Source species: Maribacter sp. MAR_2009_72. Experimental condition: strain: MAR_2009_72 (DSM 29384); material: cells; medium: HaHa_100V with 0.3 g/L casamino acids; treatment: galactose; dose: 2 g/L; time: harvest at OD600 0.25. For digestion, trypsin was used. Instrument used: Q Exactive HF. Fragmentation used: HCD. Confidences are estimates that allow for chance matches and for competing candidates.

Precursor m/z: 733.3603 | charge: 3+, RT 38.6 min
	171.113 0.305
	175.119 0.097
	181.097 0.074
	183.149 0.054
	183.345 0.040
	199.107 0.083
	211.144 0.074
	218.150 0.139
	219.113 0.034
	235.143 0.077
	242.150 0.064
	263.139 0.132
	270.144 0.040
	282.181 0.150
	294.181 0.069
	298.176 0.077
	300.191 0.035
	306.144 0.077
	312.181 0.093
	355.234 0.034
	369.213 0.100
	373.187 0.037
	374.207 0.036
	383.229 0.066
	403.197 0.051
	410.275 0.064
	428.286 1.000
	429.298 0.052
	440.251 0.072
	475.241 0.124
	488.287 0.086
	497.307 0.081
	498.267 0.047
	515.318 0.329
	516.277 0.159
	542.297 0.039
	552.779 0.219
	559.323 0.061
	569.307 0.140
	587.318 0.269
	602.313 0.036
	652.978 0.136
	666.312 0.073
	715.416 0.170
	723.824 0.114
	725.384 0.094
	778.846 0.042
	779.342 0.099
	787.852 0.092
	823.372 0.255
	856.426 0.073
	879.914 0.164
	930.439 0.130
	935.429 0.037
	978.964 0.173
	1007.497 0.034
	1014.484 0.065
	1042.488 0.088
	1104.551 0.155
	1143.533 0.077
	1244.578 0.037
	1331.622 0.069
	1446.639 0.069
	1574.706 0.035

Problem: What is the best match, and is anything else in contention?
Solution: {"AVAPTLAQDSTTGEMHLYHR": "very high"}

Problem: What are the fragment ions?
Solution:
171.113,b(2)
175.119,y(1)
242.150,b(3)
270.144,APT internal
312.181,y(2)
369.213,VAPT internal
383.229,APTL internal
440.251,b(5)
475.241,y(3)
652.978,y(17)+++
666.312,y(11)++
723.824,y(12)++
725.384,y(5)
778.846,y(13)-H2O++
779.342,y(13)-NH3++
787.852,y(13)++
823.372,y(14)++
856.426,y(6)
879.914,y(15)++
930.439,y(16)++
935.429,b(18)-NH3++
978.964,y(17)++
1014.484,y(18)++
1042.488,y(8)
1143.533,y(9)
1244.578,y(10)
1331.622,y(11)
1446.639,y(12)
1574.706,y(13)